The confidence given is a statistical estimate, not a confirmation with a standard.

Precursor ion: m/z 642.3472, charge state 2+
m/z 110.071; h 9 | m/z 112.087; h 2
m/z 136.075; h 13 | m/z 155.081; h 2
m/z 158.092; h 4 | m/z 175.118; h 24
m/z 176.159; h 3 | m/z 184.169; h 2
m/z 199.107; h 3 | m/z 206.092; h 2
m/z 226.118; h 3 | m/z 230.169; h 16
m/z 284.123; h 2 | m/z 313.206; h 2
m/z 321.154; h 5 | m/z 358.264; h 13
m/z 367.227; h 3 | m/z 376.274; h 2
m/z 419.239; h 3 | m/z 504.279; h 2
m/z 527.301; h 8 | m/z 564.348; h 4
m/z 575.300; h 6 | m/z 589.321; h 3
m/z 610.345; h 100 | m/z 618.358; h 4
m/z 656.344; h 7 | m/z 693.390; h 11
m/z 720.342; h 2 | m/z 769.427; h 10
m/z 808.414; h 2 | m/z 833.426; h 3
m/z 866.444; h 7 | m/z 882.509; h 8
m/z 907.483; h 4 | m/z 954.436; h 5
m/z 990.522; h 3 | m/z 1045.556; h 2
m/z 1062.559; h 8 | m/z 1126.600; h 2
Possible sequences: {"[TMT6plex]-M[Oxidation]VDELLYR": "almost certain"}
PTMs: a TMT 6/10/11-plex tag on the N-terminus and oxidation on M1; Calculated mass: 1282.6794 Da; Explained intensity: 71%; Backbone bonds with an ion: 6 of 7; Residues whose order the peaks leave open: L6-Y7
Marked peaks: 175.118 [y1]; 564.348 [y4]; 693.390 [y5]; 808.414 [y6]; 907.483 [y7]; 720.342 [b4]; 833.426 [b5]; 158.092 [y1-NH3]; 321.154 [y2-NH3]; 527.301 [b3-CH4SO]; 656.344 [b4-CH4SO]; 769.427 [b5-CH4SO]; 882.509 [b6-CH4SO]; 610.345 [p-CH4SO++]; 112.087 [R-NH3 immonium]; 136.075 [Y immonium]; 230.169 [cleaved tag]

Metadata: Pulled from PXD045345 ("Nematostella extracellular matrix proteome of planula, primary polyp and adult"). Species: Nematostella vectensis. Experimental condition: material: decellularized mesoglea (extracellular matrix). The digestion used trypsin. Spectra from Q Exactive.